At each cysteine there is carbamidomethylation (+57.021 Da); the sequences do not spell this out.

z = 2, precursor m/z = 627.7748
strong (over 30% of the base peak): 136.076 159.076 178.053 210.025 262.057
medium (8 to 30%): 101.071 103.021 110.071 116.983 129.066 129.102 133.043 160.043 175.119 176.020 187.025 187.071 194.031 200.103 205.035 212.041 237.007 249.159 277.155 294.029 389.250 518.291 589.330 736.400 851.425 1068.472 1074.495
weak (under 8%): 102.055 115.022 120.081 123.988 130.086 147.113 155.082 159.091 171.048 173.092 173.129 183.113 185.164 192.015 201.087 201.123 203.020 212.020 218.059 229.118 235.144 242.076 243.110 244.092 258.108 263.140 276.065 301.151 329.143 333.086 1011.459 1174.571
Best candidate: DAGCDFAETLR (99%)
Elemental formula: C51H79N15O20S
Calculated mass: 1253.5347 Da
Precursor mass error: +0.3 ppm
Explained intensity: 23%
Bond coverage: 8 of 10
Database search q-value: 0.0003
Ion assignments: [(175.12, "y1"), (389.25, "y3"), (518.29, "y4"), (589.33, "y5"), (736.40, "y6"), (851.43, "y7"), (1011.46, "y8"), (1068.47, "y9"), (187.07, "b2"), (244.09, "b3"), (159.08, "a2"), (333.09, "int. GCD"), (102.06, "immonium E"), (120.08, "immonium F"), (133.04, "immonium C(cam)")]

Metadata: The digesting enzyme was trypsin. Which instrument? Orbitrap Fusion. The peak lists were processed by MaxQuant, which moves fragments of known charge to their 1+ m/z.